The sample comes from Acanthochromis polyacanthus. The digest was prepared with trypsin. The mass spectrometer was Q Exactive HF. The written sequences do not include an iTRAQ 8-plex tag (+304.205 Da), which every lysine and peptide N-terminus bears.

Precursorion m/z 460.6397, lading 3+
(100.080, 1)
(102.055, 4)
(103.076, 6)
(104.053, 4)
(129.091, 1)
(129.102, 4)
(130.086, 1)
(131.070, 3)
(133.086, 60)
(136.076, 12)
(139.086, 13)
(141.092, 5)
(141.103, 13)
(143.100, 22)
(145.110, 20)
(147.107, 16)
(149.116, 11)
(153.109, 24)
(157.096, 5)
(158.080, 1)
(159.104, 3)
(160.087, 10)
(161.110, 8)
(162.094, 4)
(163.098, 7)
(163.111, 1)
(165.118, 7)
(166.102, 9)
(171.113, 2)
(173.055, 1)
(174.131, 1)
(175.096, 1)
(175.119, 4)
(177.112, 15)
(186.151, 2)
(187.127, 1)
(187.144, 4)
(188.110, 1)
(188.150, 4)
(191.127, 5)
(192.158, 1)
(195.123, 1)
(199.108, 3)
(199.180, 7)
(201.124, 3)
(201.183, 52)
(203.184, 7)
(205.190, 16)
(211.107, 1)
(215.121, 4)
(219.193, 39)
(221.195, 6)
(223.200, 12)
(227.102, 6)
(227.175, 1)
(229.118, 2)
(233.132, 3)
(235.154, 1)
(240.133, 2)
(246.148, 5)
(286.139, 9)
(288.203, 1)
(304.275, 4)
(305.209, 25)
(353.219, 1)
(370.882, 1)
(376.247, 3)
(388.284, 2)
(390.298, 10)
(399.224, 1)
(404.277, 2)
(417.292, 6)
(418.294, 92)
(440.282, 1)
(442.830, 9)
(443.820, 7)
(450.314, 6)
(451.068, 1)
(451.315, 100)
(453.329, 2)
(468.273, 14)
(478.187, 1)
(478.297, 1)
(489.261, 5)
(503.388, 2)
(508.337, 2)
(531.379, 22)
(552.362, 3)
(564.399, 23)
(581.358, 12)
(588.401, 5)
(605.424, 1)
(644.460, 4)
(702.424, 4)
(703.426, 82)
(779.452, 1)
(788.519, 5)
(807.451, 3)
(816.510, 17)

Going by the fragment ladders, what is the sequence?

The precursor at m/z 460.6397 with charge 3+ has a neutral mass of 1378.897 Da.

b series from the N-terminal end, starting value H+ (1.007):
b1 418.294: +417.287 = L/I with the terminal +304.21
b2 531.379: +113.085 = L/I
b3 588.401: +57.022 = G
b4 703.426: +115.025 = D
b5 816.510: +113.084 = L/I
What remains between the final b ion and the whole peptide (MH+, less water)? 545.38 = a gap (could be K(+304.21) + L/I, in either order)

What the steps support is LLGDL<gap 545.38>; they leave the rest open. Each L may be isoleucine.

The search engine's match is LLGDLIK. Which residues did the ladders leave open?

The gap of 545.38 is IK[iTRAQ8plex], calculated 545.384.
Its calculated mass is 1378.901 Da, and the precursor gives 1378.897.

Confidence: 98%
Explained peaks: 286.139 (int(LGD)), 305.209 (cleaved tag), 390.298 (a1), 399.224 (int(LGDL)), 418.294 (b1), 451.315 (y1), 503.388 (a2), 531.379 (b2), 564.399 (y2), 588.401 (b3), 703.426 (b4), 788.519 (a5), 816.510 (b5)